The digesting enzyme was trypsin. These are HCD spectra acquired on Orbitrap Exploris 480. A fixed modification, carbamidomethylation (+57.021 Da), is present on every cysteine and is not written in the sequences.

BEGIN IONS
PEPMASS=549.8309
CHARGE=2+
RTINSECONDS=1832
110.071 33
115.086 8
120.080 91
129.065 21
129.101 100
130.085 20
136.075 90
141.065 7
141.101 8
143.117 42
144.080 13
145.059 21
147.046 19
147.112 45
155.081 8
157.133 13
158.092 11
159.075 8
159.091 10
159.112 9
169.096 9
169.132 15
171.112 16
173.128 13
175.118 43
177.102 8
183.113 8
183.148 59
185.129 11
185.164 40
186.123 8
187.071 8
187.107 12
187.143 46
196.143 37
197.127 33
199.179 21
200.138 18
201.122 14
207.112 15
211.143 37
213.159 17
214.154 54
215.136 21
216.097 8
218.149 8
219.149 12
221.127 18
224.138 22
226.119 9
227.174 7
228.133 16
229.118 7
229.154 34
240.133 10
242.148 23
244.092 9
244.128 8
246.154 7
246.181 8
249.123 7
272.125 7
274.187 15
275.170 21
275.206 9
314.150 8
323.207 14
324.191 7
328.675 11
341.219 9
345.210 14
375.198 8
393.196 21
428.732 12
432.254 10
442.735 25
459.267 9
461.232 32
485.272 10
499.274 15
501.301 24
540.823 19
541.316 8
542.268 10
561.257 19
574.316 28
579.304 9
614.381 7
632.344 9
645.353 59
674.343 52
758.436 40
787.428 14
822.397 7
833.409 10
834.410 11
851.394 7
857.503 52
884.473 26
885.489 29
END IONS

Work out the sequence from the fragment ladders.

Charge 2+ and m/z 549.8309 put the neutral mass of the precursor at 1097.647 Da.

The y ladder begins at 19.018 (water plus a proton) and is read from the C-terminus:
y1 147.112: +128.094 = K
y2 218.149: +71.037 = A
y3 275.170: +57.021 = G
y? 461.232: +186.062 = a mass that would fit W, or A + D, or E + G
y? 574.316: +113.084 = L/I
y? 645.353: +71.037 = A
y? 758.436: +113.083 = L/I
y? 857.503: +99.067 = V
Final y -> MH+: 241.15 = a mass that would fit L/I + Q

b ions, from the N-terminus, starting at a proton (1.007):
b2 242.148: +241.141 = a mass that would fit L/I + Q
b3 341.219: +99.071 = V

Putting the steps together: [gap 241.141]VLAL[gap 186.062]GAK. This is not a full sequence. Read L as L or I.

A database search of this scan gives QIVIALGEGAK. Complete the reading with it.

241.141 = QI (calculated 241.143)
186.062 = GE (calculated 186.064)
Its calculated mass is 1097.644 Da, and the precursor gives 1097.647.

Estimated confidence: 99%
Explained peaks:
129.101 y1-H2O
130.085 y1-NH3
147.112 y1
200.138 y2-H2O
201.122 y2-NH3
214.154 a2
218.149 y2
224.138 b2-H2O
242.148 b2
244.092 internal GEG
275.170 y3
323.207 b3-H2O
324.191 b3-NH3
341.219 b3
461.232 y5
540.823 prec-H2O++
541.316 prec-NH3++
574.316 y6
645.353 y7
758.436 y8
857.503 y9
Likely also present: LVPIIADEAR (2+, m/z 548.82): y1 175.118, b2 213.159, y2 246.154, y3 375.198, y5 561.257, y6 674.343, y7 787.428, y8 884.473